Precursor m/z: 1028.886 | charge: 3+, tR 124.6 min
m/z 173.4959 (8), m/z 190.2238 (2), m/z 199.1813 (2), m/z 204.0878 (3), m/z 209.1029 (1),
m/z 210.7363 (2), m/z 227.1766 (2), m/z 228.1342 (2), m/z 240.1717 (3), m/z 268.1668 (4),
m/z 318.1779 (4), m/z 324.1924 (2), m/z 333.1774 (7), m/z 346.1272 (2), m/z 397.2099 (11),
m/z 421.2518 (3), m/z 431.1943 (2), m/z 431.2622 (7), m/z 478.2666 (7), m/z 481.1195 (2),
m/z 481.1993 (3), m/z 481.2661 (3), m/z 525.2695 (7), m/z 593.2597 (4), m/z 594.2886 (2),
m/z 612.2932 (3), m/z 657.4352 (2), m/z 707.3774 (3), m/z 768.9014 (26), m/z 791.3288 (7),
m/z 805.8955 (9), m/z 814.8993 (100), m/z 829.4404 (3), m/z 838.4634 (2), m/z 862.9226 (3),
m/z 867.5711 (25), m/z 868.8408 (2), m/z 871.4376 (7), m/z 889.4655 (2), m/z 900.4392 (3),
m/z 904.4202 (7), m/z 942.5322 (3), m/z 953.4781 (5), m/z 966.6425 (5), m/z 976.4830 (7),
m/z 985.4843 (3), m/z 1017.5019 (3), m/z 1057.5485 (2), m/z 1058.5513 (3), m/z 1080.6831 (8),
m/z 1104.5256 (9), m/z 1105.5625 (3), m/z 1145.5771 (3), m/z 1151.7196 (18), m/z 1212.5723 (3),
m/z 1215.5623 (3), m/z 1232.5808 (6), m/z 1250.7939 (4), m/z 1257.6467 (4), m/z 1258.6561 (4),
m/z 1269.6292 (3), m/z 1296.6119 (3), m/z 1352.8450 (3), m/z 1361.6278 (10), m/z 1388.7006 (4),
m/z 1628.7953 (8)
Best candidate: LLESKEELDSLMTDETVANVPILILGNK, 0.99
Modifications: none | Theoretical neutral mass: 3083.6312 Da | Bonds covered: 14 of 27 | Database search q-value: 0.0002 | Neutral mass: 3083.636 Da | Order taken from the database: E3-E7, S10-L11, T13-T16, P21-I22, G26-K28
Marked peaks: a2 at 199.1813; b2 at 227.1766; y3 at 318.1779; internal-TDE at 346.1272; y4 at 431.2622; y6 at 657.4352; b7 at 829.4404; y8 at 867.5711; b8 at 942.5322; y9 at 966.6425; b9 at 1057.5485; b9 13C at 1058.5513; y10 at 1080.6831; y11 at 1151.7196; y12 at 1250.7939; b11 at 1257.6467; b11 13C at 1258.6561; b12 at 1388.7006

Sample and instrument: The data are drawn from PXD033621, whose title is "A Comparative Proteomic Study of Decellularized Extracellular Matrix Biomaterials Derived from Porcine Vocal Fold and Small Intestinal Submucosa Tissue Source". Source organism: Sus scrofa. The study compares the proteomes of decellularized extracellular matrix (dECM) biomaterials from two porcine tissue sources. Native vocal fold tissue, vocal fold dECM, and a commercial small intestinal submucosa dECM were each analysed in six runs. Vocal fold dECM made by NaCl lysis, nuclease and isopropanol washes, then cryomilling. Lysates run as a single stacking gel band, reduced with DTT, alkylated with iodoacetic acid, trypsin digested. Nano-LC C18 3 h gradient, Orbitrap Fusion, HCD top speed. Sample details: material: vocal fold; treatment: decellularized. enzyme=trypsin. The experiment used Orbitrap Fusion as its mass spectrometer.